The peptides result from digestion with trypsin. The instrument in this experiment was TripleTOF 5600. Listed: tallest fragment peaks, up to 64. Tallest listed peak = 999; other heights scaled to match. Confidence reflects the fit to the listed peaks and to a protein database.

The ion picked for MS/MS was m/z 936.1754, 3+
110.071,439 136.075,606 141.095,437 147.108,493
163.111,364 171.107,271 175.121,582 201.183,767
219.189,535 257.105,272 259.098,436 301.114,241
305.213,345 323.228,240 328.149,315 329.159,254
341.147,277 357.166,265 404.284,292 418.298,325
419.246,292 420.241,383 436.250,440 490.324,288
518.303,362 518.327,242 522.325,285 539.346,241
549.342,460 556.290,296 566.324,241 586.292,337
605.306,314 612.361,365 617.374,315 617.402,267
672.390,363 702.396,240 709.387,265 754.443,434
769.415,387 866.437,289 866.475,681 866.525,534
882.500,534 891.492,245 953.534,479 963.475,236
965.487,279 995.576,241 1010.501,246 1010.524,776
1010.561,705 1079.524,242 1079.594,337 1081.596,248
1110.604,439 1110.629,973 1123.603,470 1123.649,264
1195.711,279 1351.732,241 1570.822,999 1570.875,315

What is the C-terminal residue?
Arginine, written R.

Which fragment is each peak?
175.121 = y1 +R, 769.415 = y7, 866.475 = y8 +P, 1010.524 = y10 +GS, 1123.603 = y11 +L, 1351.732 = y13 +DL, 518.327 = b2 +(+304.21)-NV, 617.402 = b3 +V, 754.443 = b4 +H, 882.500 = b5 +Q, 995.576 = b6 +L, 1110.629 = b7 +D, 612.361 = b8^2 +L, 1570.822 = b11 +MTD, 1010.561 = b16-H2O^2, 490.324 = a2, 110.071 = imm. H, 305.213 = intact tag

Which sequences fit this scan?
(+304.21)-NVVHQLDLMTDLLGSPPPESIAR (almost certain)